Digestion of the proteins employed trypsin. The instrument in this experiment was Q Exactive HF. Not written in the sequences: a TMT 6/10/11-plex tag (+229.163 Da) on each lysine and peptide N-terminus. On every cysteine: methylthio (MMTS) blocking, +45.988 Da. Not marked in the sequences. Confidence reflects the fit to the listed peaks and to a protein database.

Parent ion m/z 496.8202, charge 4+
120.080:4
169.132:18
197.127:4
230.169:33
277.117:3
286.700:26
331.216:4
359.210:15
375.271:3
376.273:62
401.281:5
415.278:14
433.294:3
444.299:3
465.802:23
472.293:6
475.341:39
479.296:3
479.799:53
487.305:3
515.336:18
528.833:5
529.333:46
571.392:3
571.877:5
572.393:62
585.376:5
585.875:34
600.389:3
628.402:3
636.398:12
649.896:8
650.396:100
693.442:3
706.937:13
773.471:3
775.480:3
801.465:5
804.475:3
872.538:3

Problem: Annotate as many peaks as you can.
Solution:
376.273: y1
475.341: y2
572.393: y3
286.700: y3 2+
359.210: b1
472.293: b2
415.278: b3 2+
479.799: b4 2+
529.333: b5 2+
585.875: b6 2+
650.396: b7 2+
706.937: b8 2+
331.216: a1
444.299: a2
169.132: int PV-CO
197.127: int PV
487.305: int KE
600.389: int IKE
230.169: whole tag

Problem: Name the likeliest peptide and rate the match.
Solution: EIKEVIELPVK (99%)

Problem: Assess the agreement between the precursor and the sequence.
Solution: The error is -3.6 ppm, given a calculated m/z of 496.8220.

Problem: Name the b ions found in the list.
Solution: b1, b2, b3, b4, b5, b6, b7 and b8.

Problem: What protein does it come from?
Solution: 26S proteasome regulatory subunit 8 (Psmc5, P62196, Mus musculus), residues 160 to 170 (other genes whose proteins hold it: 1).

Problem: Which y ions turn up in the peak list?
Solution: y1, y2 and y3.